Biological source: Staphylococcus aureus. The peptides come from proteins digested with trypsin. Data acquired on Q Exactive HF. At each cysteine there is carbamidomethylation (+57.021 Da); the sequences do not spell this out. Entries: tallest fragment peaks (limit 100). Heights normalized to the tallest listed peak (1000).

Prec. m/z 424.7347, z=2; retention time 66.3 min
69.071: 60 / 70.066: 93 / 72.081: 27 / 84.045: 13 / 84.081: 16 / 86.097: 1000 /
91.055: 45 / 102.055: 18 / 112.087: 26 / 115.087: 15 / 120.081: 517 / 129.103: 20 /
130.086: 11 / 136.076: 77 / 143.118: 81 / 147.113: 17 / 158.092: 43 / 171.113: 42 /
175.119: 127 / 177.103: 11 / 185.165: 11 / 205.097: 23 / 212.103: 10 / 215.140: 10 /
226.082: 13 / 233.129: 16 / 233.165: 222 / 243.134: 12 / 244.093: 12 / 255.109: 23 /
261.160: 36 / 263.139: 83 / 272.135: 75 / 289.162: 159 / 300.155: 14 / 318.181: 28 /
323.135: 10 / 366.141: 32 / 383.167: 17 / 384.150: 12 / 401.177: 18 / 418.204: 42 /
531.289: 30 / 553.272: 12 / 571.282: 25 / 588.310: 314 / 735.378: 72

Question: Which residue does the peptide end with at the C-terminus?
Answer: Arginine, R.

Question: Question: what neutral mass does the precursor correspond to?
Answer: Neutral mass: 847.455 Da; formula: (m/z − 1.00728) × 2.

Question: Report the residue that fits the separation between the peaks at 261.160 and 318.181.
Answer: The match is glycine (G): gap 57.021, residue mass 57.021.

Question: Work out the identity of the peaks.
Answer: 175.12 is y_1; 289.16 is y_2; 418.20 is y_3; 531.29 is y_4; 588.31 is y_5; 735.38 is y_6; 261.16 is b_2; 318.18 is b_3; 158.09 is y_1-17; 272.14 is y_2-17; 401.18 is y_3-17; 571.28 is y_5-17; 233.17 is a_2; 143.12 is internal GL-28; 171.11 is internal GL; 177.10 is internal FG-28; 205.10 is internal FG; 215.14 is internal LE-28; 226.08 is internal EN-18; 243.13 is internal LE; 244.09 is internal EN; 300.16 is internal GLE; 84.05 is imm(E-18); 86.10 is imm(L/I); 102.06 is imm(E); 112.09 is imm(R-17); 120.08 is imm(F)

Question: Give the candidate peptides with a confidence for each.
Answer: IFGLENR
Conf.: high, 99%

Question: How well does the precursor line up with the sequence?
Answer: m/z (calc) = 424.7349; error = -0.4 ppm.

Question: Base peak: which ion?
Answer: You are looking at imm(L/I) at m/z 86.097, which corresponds to the immonium ion of leucine or isoleucine.

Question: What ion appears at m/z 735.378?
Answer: The peak at m/z 735.378 belongs to y_6, i.e. the last 6 residues (FGLENR), charge 1+.